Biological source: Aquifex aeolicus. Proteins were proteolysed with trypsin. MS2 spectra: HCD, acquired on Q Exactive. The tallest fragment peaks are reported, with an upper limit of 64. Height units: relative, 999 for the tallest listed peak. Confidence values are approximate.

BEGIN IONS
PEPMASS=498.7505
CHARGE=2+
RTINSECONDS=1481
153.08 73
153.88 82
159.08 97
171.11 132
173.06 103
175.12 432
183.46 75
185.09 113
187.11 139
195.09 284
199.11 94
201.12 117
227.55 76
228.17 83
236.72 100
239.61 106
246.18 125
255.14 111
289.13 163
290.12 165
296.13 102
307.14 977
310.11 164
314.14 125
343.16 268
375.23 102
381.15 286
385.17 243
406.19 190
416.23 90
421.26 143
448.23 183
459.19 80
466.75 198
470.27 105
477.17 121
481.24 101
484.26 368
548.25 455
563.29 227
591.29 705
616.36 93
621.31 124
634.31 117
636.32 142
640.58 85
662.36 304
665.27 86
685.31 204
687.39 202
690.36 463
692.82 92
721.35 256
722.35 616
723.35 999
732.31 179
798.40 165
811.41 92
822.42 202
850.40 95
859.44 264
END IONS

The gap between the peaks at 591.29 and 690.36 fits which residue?
Spacing 99.07 -> valine (V), residue mass 99.07.

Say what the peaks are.
  195.09 b2
  239.61 b5(2+)
  289.13 y2-H2O
  290.12 y2-NH3
  307.14 y2
  310.11 b3
  381.15 b4
  563.29 a6
  591.29 b6
  662.36 a7
  687.39 y6
  690.36 b7
  850.40 b8
  859.44 y8

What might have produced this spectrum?
1) HGDAPLVC[Carbamidomethyl]K (almost certain, 99%)

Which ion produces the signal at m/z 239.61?
The ion observed at m/z 239.61 is b5(2+). It represents the first 5 residues (HGDAP), charge 2+.

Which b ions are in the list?
b2, b3, b4, b5, b6, b7 and b8.